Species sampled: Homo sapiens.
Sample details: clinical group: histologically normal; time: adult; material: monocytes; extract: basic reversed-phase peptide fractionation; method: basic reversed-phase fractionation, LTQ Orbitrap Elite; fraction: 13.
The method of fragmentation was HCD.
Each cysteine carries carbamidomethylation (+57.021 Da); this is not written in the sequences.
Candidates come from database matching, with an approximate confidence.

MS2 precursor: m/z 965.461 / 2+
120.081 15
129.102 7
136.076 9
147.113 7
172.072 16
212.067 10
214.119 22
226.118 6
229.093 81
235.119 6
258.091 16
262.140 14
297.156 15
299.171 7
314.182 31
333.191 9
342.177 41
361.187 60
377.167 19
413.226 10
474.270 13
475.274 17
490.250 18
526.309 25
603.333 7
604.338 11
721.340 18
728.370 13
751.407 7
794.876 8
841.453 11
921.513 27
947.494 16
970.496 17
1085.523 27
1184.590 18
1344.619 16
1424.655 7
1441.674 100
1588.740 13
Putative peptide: (carb)-QGLFPCVDELSDIHTR - 0.99
Modified residues: carbamylation on the N-terminus; Elemental formula: C82H128N24O28S; Matched intensity: 62%; Backbone bonds with an ion: 12 of 15; Protein match: Rho guanine nucleotide exchange factor 2 (ARHGEF2, Q92974); Protein positions: 277-292; Neutral mass: 1928.907 Da
Peak assignments:
413.226,y3
526.309,y4
728.370,y6
841.453,y7
970.496,y8
1085.523,y9
1184.590,y10
1344.619,y11
1441.674,y12
721.340,y12^2+
1588.740,y13
794.876,y13^2+
172.072,b1
229.093,b2
342.177,b3
1424.655,y12-NH3
212.067,b2-NH3
314.182,a3
258.091,int. PC
120.081,immonium F